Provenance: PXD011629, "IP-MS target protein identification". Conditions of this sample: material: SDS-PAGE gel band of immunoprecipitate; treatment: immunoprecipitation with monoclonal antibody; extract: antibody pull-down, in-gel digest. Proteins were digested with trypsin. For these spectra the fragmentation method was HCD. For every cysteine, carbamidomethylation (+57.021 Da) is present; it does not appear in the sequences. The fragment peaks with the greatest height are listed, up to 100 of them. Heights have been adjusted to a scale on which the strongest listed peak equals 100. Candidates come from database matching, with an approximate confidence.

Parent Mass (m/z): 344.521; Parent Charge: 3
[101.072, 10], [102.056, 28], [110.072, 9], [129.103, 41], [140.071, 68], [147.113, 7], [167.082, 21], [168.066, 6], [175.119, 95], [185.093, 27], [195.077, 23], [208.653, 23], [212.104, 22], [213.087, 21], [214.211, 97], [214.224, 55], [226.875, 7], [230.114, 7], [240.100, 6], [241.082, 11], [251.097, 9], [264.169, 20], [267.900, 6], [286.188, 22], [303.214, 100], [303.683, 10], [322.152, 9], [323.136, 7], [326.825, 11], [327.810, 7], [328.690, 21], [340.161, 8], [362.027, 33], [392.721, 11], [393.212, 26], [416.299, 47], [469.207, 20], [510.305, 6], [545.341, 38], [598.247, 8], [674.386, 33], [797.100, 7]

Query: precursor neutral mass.
1030.541 Da, i.e. (m/z − 1.00728) × 3.

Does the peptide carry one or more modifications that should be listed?
No modification to report.

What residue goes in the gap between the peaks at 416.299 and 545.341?
A residue mass of 129.043, that of glutamate (E), matches the observed gap of 129.042.

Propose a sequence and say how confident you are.
QTQEEIKR - 99%

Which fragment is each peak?
y2+ at 303.214, y1+ at 175.119, y3+ at 416.299, y4+ at 545.341, y5+ at 674.386, immonium E at 102.056, y6-NH3++ at 393.212, y3++ at 208.653, y2-NH3+ at 286.188, b2-H2O+ at 212.104, y5-H2O++ at 328.690, b2-NH3+ at 213.087, y4-H2O++ at 264.169, b4-H2O+ at 469.207, y6-H2O++ at 392.721, a1+ at 101.072, b3-H2O+ at 340.161, b5-H2O+ at 598.247, b2+ at 230.114

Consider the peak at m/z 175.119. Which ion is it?
m/z 175.119 corresponds to y1+, i.e. the last residue (R), charge 1+.

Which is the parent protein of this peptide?
Oxysterol-binding protein-related protein 8 (OSBPL8, Q9BZF1, Homo sapiens), residues 839 to 846.

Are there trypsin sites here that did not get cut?
Yes, 1; the enzyme did not cut after K7.

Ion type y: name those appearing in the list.
y1, y2, y3, y4 and y5.